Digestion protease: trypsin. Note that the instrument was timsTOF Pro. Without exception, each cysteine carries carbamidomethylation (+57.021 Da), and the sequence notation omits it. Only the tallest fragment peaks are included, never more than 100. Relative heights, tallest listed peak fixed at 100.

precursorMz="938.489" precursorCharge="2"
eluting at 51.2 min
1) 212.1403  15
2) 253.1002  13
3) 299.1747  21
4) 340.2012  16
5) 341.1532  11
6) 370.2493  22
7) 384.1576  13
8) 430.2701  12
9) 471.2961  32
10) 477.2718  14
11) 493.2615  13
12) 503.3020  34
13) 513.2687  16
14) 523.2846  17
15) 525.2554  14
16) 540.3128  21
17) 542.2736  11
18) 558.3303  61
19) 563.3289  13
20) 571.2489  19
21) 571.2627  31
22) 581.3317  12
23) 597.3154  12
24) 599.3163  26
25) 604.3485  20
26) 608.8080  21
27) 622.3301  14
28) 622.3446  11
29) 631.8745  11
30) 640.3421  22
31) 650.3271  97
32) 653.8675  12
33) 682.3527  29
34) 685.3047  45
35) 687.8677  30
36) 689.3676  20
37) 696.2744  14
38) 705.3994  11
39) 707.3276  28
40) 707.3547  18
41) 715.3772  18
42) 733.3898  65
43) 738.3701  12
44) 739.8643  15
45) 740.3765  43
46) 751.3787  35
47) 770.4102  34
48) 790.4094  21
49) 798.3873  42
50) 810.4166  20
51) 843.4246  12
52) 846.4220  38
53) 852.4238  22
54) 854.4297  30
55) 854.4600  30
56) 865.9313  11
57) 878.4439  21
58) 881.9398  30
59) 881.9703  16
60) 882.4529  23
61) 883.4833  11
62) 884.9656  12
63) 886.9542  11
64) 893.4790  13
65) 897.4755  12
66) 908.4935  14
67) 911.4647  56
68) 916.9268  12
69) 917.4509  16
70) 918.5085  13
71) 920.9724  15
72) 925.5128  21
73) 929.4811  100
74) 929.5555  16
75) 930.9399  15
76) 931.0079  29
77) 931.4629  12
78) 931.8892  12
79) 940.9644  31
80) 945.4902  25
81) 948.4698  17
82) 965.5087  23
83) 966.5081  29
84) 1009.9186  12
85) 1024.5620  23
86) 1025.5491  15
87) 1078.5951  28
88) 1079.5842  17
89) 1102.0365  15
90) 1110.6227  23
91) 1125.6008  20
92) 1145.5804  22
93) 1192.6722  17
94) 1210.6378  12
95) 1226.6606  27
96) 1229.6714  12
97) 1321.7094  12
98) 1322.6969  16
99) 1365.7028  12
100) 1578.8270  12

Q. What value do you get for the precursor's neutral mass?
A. The calculation (m/z − 1.00728) × 2 returns 1874.963 Da.

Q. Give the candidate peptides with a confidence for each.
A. LANVDHTTLLLNCYTK - 99%

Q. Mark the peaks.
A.
- y4, 571.25
- y5 +N, 685.30
- y6 +L, 798.39
- y7 +L, 911.46
- y8 +L, 1024.56
- y9 +T, 1125.60
- y10 +T, 1226.66
- y11++ +H, 682.35
- y12++ +D, 739.86
- y14++ +NV, 846.42
- y15++ +A, 881.94
- b3 +LAN, 299.17
- b5 +VD, 513.27
- b6 +H, 650.33
- b7 +T, 751.38
- b8 +T, 852.42
- b9 +L, 965.51
- b10 +L, 1078.60
- b13++ +LNC, 733.39
- b9-NH3, 948.47
- a6, 622.33
- parent-H2O++, 929.48
- b9 isotope, 966.51

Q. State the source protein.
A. Vacuolar protein sorting-associated protein 11 homolog (EDS130_LOCUS26049, A0A814X7L3, Adineta ricciae), residues 497 to 512 (not unique: other genes encoding it, 10).